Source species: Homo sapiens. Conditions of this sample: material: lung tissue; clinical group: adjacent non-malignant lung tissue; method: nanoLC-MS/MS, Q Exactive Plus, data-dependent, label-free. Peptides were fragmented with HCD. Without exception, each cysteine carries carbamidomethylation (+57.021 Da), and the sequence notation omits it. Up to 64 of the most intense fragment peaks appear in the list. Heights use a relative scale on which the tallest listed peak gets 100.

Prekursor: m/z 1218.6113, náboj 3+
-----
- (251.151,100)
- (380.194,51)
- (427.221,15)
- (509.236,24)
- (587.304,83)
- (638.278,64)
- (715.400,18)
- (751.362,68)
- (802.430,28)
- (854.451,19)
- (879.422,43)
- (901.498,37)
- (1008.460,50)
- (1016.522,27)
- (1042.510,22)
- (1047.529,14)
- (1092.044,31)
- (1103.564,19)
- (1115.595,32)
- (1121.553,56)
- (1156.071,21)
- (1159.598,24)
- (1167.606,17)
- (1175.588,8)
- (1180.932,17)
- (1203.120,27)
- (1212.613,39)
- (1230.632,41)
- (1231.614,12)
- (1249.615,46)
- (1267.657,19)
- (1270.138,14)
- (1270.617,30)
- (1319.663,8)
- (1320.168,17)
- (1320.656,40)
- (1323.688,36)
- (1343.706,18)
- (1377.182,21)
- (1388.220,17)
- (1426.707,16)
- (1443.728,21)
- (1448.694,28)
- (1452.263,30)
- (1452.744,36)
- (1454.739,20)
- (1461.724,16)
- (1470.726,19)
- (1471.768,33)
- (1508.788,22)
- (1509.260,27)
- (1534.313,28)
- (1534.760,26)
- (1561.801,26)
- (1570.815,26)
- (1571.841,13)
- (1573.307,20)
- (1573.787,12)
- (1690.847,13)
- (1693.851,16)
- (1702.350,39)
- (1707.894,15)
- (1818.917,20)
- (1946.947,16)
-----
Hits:
  LHEEEIQELQAQIQEQHVQIDVDVSKPDLTAA (prob. 99%)
Bonds covered: 23 of 31; Protein match: Vimentin (VIM, P08670); Stretches of unproven order: L1-H2, Q14-Q16, P27-A32
Fragment ions: [(587.304, "y6"), (715.400, "y7"), (802.430, "y8"), (901.498, "y9"), (1016.522, "y10"), (1115.595, "y11"), (1230.632, "y12"), (1343.706, "y13"), (1471.768, "y14"), (1707.894, "y16"), (854.451, "y16++"), (1103.564, "y20++"), (1167.606, "y21++"), (1203.120, "y22++"), (1323.688, "y24++"), (1388.220, "y25++"), (1508.788, "y27++"), (1573.307, "y28++"), (1702.350, "y30++"), (251.151, "b2"), (380.194, "b3"), (509.236, "b4"), (638.278, "b5"), (751.362, "b6"), (879.422, "b7"), (1008.460, "b8"), (1121.553, "b9"), (1249.615, "b10"), (1320.656, "b11"), (1448.694, "b12"), (1561.801, "b13"), (1946.947, "b16"), (1042.510, "b17++"), (1092.044, "b18++"), (1156.071, "b19++"), (1212.613, "b20++"), (1270.138, "b21++"), (1319.663, "b22++"), (1377.182, "b23++"), (1426.707, "b24++"), (1454.739, "y14-NH3"), (1443.728, "y26-NH3++"), (1693.851, "y30-NH3++"), (1461.724, "b25-NH3++"), (1573.787, "b27-H2O++"), (427.221, "PDLT internal"), (1320.168, "b22++ isotope")]